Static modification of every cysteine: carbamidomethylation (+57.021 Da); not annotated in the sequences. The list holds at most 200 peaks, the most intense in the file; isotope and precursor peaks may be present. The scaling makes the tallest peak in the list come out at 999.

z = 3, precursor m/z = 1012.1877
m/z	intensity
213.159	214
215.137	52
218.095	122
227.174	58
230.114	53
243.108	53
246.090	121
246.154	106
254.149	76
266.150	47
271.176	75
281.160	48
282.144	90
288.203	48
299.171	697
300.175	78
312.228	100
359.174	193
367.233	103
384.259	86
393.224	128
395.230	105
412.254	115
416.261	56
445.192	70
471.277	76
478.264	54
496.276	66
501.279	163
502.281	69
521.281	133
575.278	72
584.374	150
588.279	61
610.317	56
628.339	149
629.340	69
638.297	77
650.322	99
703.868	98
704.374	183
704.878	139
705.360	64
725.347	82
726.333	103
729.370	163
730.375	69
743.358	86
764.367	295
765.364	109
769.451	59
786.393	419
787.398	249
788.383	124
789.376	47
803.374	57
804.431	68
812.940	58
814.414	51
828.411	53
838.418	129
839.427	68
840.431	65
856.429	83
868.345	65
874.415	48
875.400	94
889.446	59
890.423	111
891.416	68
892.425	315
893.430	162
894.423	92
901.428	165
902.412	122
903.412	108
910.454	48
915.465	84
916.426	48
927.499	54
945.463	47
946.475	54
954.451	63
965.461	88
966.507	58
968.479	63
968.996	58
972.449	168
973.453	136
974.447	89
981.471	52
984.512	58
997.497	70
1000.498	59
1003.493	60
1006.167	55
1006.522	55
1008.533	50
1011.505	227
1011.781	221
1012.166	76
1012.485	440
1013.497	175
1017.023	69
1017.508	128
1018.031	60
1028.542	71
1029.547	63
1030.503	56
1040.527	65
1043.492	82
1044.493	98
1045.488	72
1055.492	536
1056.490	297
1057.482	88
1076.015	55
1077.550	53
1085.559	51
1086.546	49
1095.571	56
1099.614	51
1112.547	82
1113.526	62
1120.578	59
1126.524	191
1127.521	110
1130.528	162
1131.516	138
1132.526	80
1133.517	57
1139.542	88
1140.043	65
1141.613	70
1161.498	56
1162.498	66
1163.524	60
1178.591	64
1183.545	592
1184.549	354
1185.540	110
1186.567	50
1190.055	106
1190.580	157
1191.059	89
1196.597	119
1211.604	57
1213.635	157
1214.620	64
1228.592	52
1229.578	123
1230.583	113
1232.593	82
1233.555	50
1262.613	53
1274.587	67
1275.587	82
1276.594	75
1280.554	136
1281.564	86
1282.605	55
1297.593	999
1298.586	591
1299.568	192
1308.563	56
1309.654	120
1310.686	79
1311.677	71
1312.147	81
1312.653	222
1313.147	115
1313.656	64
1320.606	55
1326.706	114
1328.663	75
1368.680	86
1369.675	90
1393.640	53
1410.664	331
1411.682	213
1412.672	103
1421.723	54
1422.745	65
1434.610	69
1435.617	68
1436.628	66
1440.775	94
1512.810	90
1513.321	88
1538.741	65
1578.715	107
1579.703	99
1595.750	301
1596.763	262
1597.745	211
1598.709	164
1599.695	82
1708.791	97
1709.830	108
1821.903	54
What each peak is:
m/z 246.154: y2 +AR
m/z 393.224: y3 +F
m/z 521.281: y4 +Q
m/z 650.322: y5 +E
m/z 764.367: y6 +N
m/z 892.425: y7 +Q
m/z 1055.492: y8 +Y
m/z 1126.524: y9 +A
m/z 1183.545: y10 +G
m/z 1297.593: y11 +N
m/z 1410.664: y12 +I
m/z 1538.741: y13 +Q
m/z 1595.750: y14 +G
m/z 1821.903: y16 +LL
m/z 1312.147: y23^2+
m/z 1368.680: y24^2+ +I
m/z 299.171: b3 +QGL
m/z 412.254: b4 +I
m/z 628.339: b6 +TD
m/z 743.358: b7 +D
m/z 856.429: b8 +I
m/z 1213.635: b11 +KQT
m/z 1326.706: b12 +L
m/z 812.940: b15^2+ +LGQ
m/z 874.415: y7-H2O
m/z 875.400: y7-NH3
m/z 1280.554: y11-NH3
m/z 1393.640: y12-NH3
m/z 1578.715: y14-NH3
m/z 789.376: y14-H2O^2+
m/z 1017.023: y18-H2O^2+
m/z 1017.508: y18-NH3^2+
m/z 281.160: b3-H2O
m/z 282.144: b3-NH3
m/z 395.230: b4-NH3
m/z 496.276: b5-NH3
m/z 610.317: b6-H2O
m/z 725.347: b7-H2O
m/z 726.333: b7-NH3
m/z 838.418: b8-H2O
m/z 966.507: b9-H2O
m/z 1095.571: b10-NH3
m/z 1196.597: b11-NH3
m/z 804.431: b15-NH3^2+
m/z 1312.653: b24-H2O^2+
m/z 1421.723: b26-H2O^2+
m/z 271.176: a3
m/z 384.259: a4
m/z 1006.167: precursor-H2O^3+
m/z 1006.522: precursor-NH3^3+
m/z 215.137: int IT
m/z 227.174: int LI
m/z 230.114: int QT
m/z 243.108: int QN
m/z 445.192: int ITDD
m/z 300.175: b3 13C
m/z 629.340: b6 13C
m/z 765.364: y6 13C
m/z 839.427: b8-H2O 13C
m/z 840.431: b8-H2O 13C2
m/z 893.430: y7 13C
m/z 1056.490: y8 13C
m/z 1127.521: y9 13C
m/z 1184.549: y10 13C
m/z 1281.564: y11-NH3 13C
m/z 1298.586: y11 13C
m/z 1313.147: b24-H2O^2+ 13C
m/z 1313.656: b24-H2O^2+ 13C2
m/z 1596.763: y14 13C
First choice: QGLITDDIKQTLLGQINGAYQNEQFAR
Est. probability: 99%
Modified residues: none
Theoretical neutral mass: 3033.5520 Da
Precursor error: -3.5 ppm
Backbone bonds with an ion: 20 of 26
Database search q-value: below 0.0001
Observed mass: 3033.541 Da
Stretches of unproven order: Q1-L3, T5-D6, K9-T11, A26-R27

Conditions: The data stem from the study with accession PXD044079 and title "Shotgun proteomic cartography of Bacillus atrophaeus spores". This sample is of Bacillus atrophaeus ATCC 9372 origin. Recorded for this sample: strain: ATCC 9372; material: spores; extract: SDS-PAGE single band, trypsin digest. For digestion, trypsin was used. Acquired on Q Exactive HF.